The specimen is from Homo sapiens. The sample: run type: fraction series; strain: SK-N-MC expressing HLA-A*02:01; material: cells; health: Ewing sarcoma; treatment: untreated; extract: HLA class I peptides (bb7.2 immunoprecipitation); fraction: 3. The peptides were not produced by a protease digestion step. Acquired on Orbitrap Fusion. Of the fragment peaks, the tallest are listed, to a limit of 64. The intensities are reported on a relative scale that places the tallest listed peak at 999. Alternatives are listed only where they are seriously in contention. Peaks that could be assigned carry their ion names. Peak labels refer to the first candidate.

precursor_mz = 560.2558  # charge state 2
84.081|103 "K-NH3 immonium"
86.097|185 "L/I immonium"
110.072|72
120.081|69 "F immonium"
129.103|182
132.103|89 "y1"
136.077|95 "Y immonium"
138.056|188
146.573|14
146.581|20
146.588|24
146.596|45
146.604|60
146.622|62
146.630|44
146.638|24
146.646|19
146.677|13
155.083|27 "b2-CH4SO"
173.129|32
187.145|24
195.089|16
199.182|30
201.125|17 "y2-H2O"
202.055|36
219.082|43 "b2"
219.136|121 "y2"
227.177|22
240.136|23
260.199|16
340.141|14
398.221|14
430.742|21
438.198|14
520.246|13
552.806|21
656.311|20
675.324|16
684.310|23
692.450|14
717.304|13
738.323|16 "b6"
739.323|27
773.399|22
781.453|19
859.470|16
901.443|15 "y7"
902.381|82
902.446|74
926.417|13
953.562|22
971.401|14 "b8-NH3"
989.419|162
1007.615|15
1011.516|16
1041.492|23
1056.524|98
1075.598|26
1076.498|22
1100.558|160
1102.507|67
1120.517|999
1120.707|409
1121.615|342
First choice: AM[Oxidation]EDKFYSL
Assignment confidence: very likely, 85%
Other contenders: something else, long shot, 15%
Modified residues: oxidation on M2; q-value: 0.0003; Stretches of unproven order: A1-M2, E3-F6